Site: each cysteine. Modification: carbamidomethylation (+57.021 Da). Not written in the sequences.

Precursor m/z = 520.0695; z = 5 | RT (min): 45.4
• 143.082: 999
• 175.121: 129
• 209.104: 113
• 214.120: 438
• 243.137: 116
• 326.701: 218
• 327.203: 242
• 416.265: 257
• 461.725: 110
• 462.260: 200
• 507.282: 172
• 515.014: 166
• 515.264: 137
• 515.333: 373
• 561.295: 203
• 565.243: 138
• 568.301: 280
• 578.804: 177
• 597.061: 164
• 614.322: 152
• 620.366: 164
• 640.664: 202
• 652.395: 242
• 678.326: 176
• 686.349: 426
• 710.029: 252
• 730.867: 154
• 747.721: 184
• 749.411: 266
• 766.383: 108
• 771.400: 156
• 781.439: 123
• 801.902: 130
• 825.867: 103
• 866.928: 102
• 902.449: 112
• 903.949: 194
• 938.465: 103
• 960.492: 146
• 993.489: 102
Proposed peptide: AAAAALAHLVERDGDPDAAEHVLQR
Reliability: very strong
Modifications: none | Calculated mass: 2595.3154 Da | Precursor mass error: -1.6 ppm | Matched intensity: 63% | Bonds covered: 15 of 24 | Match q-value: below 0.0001 | Stretches of unproven order: V10-D15, P16-D17, L23-Q24
Peak labels: b2 (143.08), b3 (214.12), y18+++ (686.35), y4 (515.33), y10++ (568.30), y3 (416.27), y19+++ (710.03), y5 (652.40), int. AAAL (327.20), y5++ (326.70), y17+++ (640.66), y8++ (462.26), y16++ (903.95), y20+++ (747.72), y21+++ (771.40), y17++ (960.49), y1 (175.12), y6 (781.44), int. AH (209.10)

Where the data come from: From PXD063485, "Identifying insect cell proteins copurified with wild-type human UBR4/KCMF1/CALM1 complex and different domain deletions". Organism of origin: Trichoplusia ni. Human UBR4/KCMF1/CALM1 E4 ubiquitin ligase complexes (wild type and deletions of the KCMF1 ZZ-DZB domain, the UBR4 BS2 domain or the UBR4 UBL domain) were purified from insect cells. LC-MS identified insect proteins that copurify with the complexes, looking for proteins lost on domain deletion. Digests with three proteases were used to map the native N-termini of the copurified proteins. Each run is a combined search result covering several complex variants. Protein digestion was performed with trypsin. Acquisition details: instrument Orbitrap Exploris 480, fragmentation HCD.